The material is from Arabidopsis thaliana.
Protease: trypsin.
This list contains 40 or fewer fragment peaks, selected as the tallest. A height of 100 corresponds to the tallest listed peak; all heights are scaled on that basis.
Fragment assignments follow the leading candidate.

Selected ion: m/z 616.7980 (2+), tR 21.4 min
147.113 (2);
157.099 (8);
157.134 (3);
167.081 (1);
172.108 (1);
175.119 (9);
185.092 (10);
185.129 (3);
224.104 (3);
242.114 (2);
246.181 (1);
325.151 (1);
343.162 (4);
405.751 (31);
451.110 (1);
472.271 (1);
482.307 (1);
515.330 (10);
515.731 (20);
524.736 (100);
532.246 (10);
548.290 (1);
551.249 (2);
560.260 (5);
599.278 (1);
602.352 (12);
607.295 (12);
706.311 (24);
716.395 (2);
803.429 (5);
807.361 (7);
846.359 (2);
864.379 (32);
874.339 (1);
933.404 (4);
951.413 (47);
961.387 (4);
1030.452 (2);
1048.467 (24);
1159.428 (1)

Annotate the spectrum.
175.119 → y(1)+ +R
532.246 → y(5)+
706.311 → y(7)+ +SS
807.361 → y(8)+ +T
864.379 → y(9)+ +G
951.413 → y(10)+ +S
1048.467 → y(11)+ +P
524.736 → y(11)++
560.260 → y(12)++ +A
185.129 → b(2)+ +LA
933.404 → y(10)-H2O+
1030.452 → y(11)-H2O+
515.731 → y(11)-H2O++
551.249 → y(12)-H2O++
157.134 → a(2)+
157.099 → internal PS-CO
167.081 → internal PS-H2O
185.092 → internal PS
224.104 → internal PSG-H2O
242.114 → internal PSG
343.162 → internal PSGT

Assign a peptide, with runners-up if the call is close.
  LAPSGTSSGANDR (0.99)

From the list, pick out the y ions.
y1, y5, y7, y8, y9, y10, y11 and y12.

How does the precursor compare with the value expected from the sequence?
The m/z should be 616.7969 in theory, so the error is +1.7 ppm.